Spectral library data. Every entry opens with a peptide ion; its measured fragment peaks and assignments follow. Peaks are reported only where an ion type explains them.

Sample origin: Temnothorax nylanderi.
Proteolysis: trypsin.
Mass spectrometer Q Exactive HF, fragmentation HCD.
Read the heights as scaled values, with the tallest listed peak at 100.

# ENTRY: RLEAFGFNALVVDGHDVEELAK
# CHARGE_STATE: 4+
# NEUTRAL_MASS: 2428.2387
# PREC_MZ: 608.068
185.129 Th / 10 = int AL;
185.165 Th / 16 = int LV-CO;
213.161 Th / 11 = int LV;
218.151 Th / 19 = y2;
299.171 Th / 14 = int NAL;
399.236 Th / 13 = b3;
470.273 Th / 32 = b4;
499.250 Th / 18 = y9++;
503.759 Th / 22 = b9++;
556.766 Th / 27 = y10++;
606.299 Th / 44 = y11++;
617.341 Th / 30 = b5;
655.832 Th / 45 = y12++;
674.363 Th / 100 = b6;
688.389 Th / 10 = y6;
712.372 Th / 18 = y13++;
803.420 Th / 20 = y7;
821.435 Th / 40 = b7;
935.478 Th / 23 = b8;
978.517 Th / 15 = a9;
997.486 Th / 15 = y9;
1006.517 Th / 24 = b9;
1112.523 Th / 28 = y10;
1211.591 Th / 20 = y11
END
Confidence: 99%

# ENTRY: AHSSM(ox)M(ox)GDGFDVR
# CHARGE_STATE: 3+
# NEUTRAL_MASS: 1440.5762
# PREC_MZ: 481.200
158.093 Th / 24 = y1-NH3;
175.119 Th / 26 = y1;
209.104 Th / 25 = b2;
265.606 Th / 18 = b5++;
274.187 Th / 100 = y2;
365.160 Th / 11 = b4-H2O;
389.214 Th / 13 = y3;
530.204 Th / 32 = b5;
593.306 Th / 37 = y5;
765.358 Th / 22 = y7
END
Confidence: 99%

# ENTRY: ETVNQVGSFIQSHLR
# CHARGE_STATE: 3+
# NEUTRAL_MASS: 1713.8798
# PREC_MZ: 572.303
175.117 Th / 33 = y1;
203.105 Th / 23 = a2;
213.088 Th / 44 = b2-H2O;
214.119 Th / 19 = int VN;
231.098 Th / 25 = b2;
243.109 Th / 52 = int NQ;
312.158 Th / 26 = b3-H2O;
425.264 Th / 27 = y3;
426.205 Th / 26 = b4-H2O;
450.754 Th / 19 = y7++;
512.294 Th / 38 = y4;
522.782 Th / 27 = y9++;
554.257 Th / 19 = b5-H2O;
640.353 Th / 100 = y5;
753.437 Th / 46 = y6;
900.493 Th / 23 = y7;
987.527 Th / 17 = y8;
1044.550 Th / 83 = y9;
1143.628 Th / 39 = y10
END
Confidence: 99%

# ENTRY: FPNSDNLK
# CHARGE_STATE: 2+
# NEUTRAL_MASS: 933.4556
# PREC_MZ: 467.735
120.081 Th / 100 = imm(F);
129.102 Th / 17 = y1-H2O;
130.087 Th / 12 = y1-NH3;
147.113 Th / 17 = y1;
212.103 Th / 12 = int PN;
217.134 Th / 12 = a2;
245.128 Th / 6 = b2;
374.240 Th / 7 = y3;
385.688 Th / 18 = y7-NH3++;
394.201 Th / 67 = y7++;
431.151 Th / 6 = int NSDN;
576.299 Th / 24 = y5;
641.293 Th / 6 = int PNSDNL;
673.318 Th / 11 = y6-NH3;
690.342 Th / 61 = y6;
787.394 Th / 28 = y7
END
Confidence: 99%

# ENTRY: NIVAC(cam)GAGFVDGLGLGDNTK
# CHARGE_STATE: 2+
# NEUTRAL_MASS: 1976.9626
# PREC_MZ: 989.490
200.140 Th / 100 = a2;
228.135 Th / 86 = b2;
289.097 Th / 8 = int AC(cam)G;
327.204 Th / 49 = b3;
362.203 Th / 9 = y3;
398.241 Th / 11 = b4;
534.252 Th / 28 = y5;
647.335 Th / 10 = y6;
687.342 Th / 6 = y7-NH3;
704.359 Th / 48 = y7;
874.465 Th / 44 = y9;
1088.566 Th / 17 = y11;
1235.648 Th / 10 = y12;
1292.652 Th / 28 = y13;
1420.718 Th / 25 = y15;
1580.718 Th / 17 = y16;
1651.784 Th / 19 = y17
END
Confidence: 99%